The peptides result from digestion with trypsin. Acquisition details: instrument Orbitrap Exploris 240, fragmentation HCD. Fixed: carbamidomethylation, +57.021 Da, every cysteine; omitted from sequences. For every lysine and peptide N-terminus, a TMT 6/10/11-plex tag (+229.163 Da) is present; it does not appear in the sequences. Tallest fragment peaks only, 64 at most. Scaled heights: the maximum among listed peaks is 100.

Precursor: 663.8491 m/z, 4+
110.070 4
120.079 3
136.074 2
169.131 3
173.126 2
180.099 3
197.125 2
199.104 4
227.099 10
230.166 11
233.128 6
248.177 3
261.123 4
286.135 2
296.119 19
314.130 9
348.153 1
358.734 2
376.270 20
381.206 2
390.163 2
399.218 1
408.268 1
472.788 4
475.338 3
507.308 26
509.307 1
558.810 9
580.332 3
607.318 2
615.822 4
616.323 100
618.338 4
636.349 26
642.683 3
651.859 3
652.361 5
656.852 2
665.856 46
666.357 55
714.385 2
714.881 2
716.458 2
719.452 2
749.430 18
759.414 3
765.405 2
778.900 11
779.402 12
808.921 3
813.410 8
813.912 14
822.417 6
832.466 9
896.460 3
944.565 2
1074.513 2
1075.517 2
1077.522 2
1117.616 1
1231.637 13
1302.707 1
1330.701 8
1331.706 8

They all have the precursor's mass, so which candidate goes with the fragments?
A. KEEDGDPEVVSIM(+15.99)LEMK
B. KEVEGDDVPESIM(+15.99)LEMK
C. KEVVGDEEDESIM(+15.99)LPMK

(B)

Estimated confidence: 99%
Peak labels:
  616.32 b7++
  666.36 b8++ isotope
  665.86 b8++
  507.31 y2
  636.35 y3
  376.27 y1
  296.12 int. PES-H2O
  749.43 y4
  813.91 b11-H2O++ isotope
  1231.64 b7
  779.40 b10++ isotope
  230.17 tag ion
  778.90 b10++
  227.10 int. PE
  832.47 y5-CH4SO
  558.81 b6++
  314.13 int. PES
  1331.71 b8 isotope
  1330.70 b8
  813.41 b11-H2O++
  822.42 b11++
  233.13 int. IM(+15.99)-CO
  199.10 int. PE-CO
  261.12 int. IM(+15.99)
  472.79 b4++
  618.34 y3-H2O
  896.46 y5
  169.13 int. VP-CO
  286.14 int. VEG
  607.32 b7-H2O++
  197.13 int. VP
  714.88 b9++ isotope
  390.16 int. M(+15.99)LE
  656.85 b8-H2O++
  714.39 b9++
  716.46 b2
  358.73 b2++
  944.57 b4
  1302.71 a8
  408.27 b3++
  348.15 int. SIM(+15.99)